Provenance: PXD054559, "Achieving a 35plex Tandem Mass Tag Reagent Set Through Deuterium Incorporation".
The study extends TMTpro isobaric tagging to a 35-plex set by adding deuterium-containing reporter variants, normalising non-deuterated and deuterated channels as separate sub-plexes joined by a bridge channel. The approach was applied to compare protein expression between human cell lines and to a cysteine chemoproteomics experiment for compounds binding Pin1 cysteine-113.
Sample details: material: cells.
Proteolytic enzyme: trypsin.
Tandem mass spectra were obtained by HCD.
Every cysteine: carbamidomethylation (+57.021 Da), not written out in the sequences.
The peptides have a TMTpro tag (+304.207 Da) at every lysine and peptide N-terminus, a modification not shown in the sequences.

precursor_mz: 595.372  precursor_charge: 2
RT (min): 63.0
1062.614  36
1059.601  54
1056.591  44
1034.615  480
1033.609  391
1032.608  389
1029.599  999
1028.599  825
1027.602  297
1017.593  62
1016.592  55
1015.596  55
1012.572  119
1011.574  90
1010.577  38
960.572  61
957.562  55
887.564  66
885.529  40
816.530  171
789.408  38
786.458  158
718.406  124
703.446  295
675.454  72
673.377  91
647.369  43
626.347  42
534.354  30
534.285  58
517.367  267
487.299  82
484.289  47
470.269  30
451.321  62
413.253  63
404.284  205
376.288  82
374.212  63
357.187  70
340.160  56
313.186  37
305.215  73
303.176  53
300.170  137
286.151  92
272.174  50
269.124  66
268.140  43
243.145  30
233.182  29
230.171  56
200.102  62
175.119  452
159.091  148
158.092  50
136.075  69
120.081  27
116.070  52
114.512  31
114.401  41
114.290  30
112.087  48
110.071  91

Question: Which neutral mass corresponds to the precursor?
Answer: M = (m/z − 1.00728) × 2 = 1188.729 Da.

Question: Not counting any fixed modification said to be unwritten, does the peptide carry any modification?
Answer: Nope.

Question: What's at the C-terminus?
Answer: Arginine (R)

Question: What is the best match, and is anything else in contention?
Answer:
#1 VLWLAQR (99%)

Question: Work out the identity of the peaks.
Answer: 175.12 is y1 | 703.45 is b3 | 517.37 is b2 | 404.28 is b1 | 816.53 is b4 | 786.46 is y6 | 159.09 is W immonium | 286.15 is y2-NH3 | 673.38 is y5 | 376.29 is a1 | 487.30 is y4 | 305.22 is whole tag | 675.45 is a3 | 357.19 is y3-NH3 | 887.56 is b5 | 374.21 is y3 | 413.25 is internal LWL | 303.18 is y2 | 158.09 is y1-NH3 | 112.09 is R-NH3 immonium | 484.29 is internal LWLA | 313.19 is internal LAQ | 470.27 is y4-NH3

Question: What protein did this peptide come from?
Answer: Adhesion G protein-coupled receptor A3 (ADGRA3, Q8IWK6), residues 500 to 506.

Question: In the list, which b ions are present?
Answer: b1, b2, b3, b4 and b5.